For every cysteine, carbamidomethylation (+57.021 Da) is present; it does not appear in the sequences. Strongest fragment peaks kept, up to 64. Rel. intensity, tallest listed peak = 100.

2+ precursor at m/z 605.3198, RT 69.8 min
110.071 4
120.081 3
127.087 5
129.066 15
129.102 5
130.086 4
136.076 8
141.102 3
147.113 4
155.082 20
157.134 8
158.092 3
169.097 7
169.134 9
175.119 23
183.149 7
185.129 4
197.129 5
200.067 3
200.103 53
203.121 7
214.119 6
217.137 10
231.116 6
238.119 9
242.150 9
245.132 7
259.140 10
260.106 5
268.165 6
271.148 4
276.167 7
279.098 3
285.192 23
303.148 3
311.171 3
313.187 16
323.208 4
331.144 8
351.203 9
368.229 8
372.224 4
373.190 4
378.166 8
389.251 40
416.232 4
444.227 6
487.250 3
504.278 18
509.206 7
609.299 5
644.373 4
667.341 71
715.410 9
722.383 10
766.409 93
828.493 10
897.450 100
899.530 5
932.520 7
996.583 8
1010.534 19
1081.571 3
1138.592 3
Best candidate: AGALMVYDITR
Estimated confidence: 99%
Elemental formula: C53H88N14O16S | Calculated monoisotopic mass: 1208.6223 Da | Precursor error: +2.2 ppm | Protein: Ras-related protein Rab-14 (RAB14, P61106) | Residues: 85-95 | Species: Homo sapiens | Order not shown by the fragments: none
Labelled peaks: 175.119 y1, 276.167 y2, 389.251 y3, 504.278 y4, 667.341 y5, 766.409 y6, 897.450 y7, 1010.534 y8, 1081.571 y9, 1138.592 y10, 129.066 b2, 200.103 b3, 313.187 b4, 444.227 b5, 158.092 y1-NH3, 259.140 y2-NH3, 372.224 y3-NH3, 487.250 y4-NH3, 285.192 a4, 416.232 a5, 157.134 int AL-CO, 185.129 int AL, 203.121 int MV-CO, 217.137 int LM-CO, 231.116 int MV, 242.150 int GAL, 245.132 int LM, 279.098 int YD, 373.190 int GALM, 378.166 int VYD, 509.206 int MVYD, 136.076 imm. Y

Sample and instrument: Species: Homo sapiens. Experimental condition: clinical group: histologically normal; time: fetal; material: placenta; extract: basic reversed-phase peptide fractionation; method: basic reversed-phase fractionation, LTQ Orbitrap Elite; fraction: 19. These are HCD spectra.